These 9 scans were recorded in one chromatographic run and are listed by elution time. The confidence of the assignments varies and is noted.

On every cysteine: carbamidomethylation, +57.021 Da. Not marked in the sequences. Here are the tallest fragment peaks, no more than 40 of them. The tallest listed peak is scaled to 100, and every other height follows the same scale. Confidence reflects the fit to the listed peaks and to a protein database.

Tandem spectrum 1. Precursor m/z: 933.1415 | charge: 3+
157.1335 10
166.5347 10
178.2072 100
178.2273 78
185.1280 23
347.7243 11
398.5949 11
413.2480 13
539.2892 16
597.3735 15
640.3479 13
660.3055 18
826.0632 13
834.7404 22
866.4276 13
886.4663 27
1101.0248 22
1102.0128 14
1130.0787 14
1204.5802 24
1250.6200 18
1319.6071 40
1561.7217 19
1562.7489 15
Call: ALLGK(gg)GAQVNAVNQN(deam)GCTPLHYAASK (probable)
Assignments: 157.1335 a2, 185.1280 b2, 539.2892 y5, 597.3735 b5, 660.3055 y12++, 886.4663 y8, 1101.0248 y21++, 1130.0787 b21++, 1204.5802 y11, 1250.6200 y23++, 1319.6071 y12, 1561.7217 y14

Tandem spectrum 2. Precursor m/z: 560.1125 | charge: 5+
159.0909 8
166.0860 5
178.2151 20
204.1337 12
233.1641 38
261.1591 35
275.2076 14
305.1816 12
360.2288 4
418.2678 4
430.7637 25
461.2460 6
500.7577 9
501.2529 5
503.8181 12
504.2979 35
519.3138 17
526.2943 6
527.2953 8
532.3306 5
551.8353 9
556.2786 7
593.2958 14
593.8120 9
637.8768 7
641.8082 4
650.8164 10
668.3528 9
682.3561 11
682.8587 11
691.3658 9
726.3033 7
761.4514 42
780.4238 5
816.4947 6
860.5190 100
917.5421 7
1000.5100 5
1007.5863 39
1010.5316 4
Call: ERIQPEEKPVEVSPAVTKGLYIAK(gg) isolated at M+1 (possible); or ERIQPEEKPVEVSPAVTK(gg)GLYIAK isolated at M+1 (unlikely)
Positional isomers that this scan does not fully resolve.
Assignments for the first candidate: 261.1591 y1, 504.2979 y8++, 527.2953 b4, 637.8768 y11++, 668.3528 b11++, 1007.5863 y8, 1010.5316 b8

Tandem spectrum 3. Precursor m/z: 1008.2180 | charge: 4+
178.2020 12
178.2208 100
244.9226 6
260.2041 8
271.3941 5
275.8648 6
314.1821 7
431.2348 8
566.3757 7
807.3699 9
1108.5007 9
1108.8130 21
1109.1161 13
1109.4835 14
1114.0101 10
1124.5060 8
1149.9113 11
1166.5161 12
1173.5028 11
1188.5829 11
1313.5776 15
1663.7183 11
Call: TK(gg)KPGAGDTAFPGTGGFSATFDYQQAFGNSTGGFDGQAR isolated at M+1 (unlikely); or TKK(gg)PGAGDTAFPGTGGFSATFDYQQAFGNSTGGFDGQAR isolated at M+1 (unlikely)
Positional isomers that this scan does not fully resolve.
Assignments for the first candidate: 431.2348 y4, 807.3699 y8, 1109.4835 y11, 1166.5161 y12, 1188.5829 b11, 1313.5776 y13

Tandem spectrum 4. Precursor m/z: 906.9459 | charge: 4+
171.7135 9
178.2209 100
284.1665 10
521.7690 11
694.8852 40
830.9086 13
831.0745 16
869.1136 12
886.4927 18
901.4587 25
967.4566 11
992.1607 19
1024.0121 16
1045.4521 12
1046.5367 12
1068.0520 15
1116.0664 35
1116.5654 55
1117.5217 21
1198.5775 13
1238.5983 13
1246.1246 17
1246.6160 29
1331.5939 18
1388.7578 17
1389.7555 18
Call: TSLEGYPAGGSLPYSIQTAEK(gg)QNWLHSYFHK isolated at M+1 (unlikely); or TSLEGYPAGGSLPYSIQTAEKQNWLHSYFHK(gg) isolated at M+1 (unlikely)
Positional isomers that this scan does not fully resolve.
Assignments for the first candidate: 284.1665 y2, 831.0745 y19+++, 901.4587 y13++, 1116.0664 y17++, 1116.5654 y17++ isotope, 1246.1246 y19++, 1246.6160 y19++ isotope

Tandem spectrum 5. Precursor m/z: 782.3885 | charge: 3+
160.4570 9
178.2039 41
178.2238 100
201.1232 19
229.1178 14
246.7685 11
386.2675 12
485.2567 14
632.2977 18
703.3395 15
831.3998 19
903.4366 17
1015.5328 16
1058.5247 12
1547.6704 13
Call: VEVDMEK(gg)IAAEIAQAEEQAR isolated at M+1 (probable)
Assignments: 201.1232 a2, 229.1178 b2, 632.2977 y5, 703.3395 y6, 831.3998 y7, 1015.5328 y9, 1058.5247 b8

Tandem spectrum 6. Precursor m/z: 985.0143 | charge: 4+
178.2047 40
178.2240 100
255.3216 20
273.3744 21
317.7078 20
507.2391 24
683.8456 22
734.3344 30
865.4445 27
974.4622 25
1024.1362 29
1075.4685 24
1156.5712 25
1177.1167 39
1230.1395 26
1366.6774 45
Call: FAPDISSYVLSDDIK(gg)LHSLQLLPIYQTGSLTSDGK isolated at M+1 (possible)
Assignments: 507.2391 y5, 683.8456 y13++, 1156.5712 y11, 1366.6774 y13

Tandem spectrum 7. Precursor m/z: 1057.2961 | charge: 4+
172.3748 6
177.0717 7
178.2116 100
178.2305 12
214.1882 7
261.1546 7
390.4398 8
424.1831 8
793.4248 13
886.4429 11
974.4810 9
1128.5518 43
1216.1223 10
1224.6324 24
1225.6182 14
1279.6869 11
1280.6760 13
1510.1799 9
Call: VVEFSCGHVIPPDNILPLVICSGISNQPLEFTFQK(gg)R isolated at M+1 (possible)
Assignments: 424.1831 int PPDN, 793.4248 y5, 1128.5518 b10, 1216.1223 y20-NH3++, 1224.6324 y20++, 1225.6182 b11, 1279.6869 y9

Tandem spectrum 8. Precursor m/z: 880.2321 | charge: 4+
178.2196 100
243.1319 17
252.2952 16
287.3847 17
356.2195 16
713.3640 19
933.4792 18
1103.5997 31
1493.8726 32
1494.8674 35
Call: IEIMPELADSLVPMEIK(gg)PGISLATVSAVLHTK isolated at M+1 (possible)
Assignments: 243.1319 b2, 356.2195 b3, 713.3640 b6, 1103.5997 y20++, 1493.8726 y15, 1494.8674 y15 isotope

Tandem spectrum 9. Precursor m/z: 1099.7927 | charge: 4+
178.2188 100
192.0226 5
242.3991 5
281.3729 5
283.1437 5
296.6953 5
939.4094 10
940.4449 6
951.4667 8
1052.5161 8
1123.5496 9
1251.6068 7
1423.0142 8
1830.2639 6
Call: FYVPPTQEDGVDPVEAFAQN(deam)VLSK(gg)ADVIQATGDAICIFR (unlikely); or FYVPPTQEDGVDPVEAFAQNVLSK(gg)ADVIQATGDAICIFR isolated at M+1 (unlikely); or FYVPPTQEDGVDPVEAFAQ(deam)NVLSK(gg)ADVIQATGDAICIFR (unlikely); or FYVPPTQ(deam)EDGVDPVEAFAQNVLSK(gg)ADVIQATGDAICIFR (unlikely)
The 1 Da shift has two readings: isotope or deamidation.
Assignments for the first candidate: 283.1437 a2, 951.4667 y8, 1052.5161 y9, 1123.5496 y10, 1251.6068 y11

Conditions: The analysed material came from Homo sapiens. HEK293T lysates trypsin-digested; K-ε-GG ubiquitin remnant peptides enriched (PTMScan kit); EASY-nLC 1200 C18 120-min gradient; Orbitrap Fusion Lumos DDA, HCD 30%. Experimental condition: strain: HEK293T; material: cells; genotype: mysterin RING finger mutant (H4014N) overexpression; extract: K-ε-GG ubiquitin remnant peptide enrichment. Enzymatic digestion was performed using trypsin. Fragmentation was carried out by HCD, with Orbitrap Fusion Lumos as the instrument.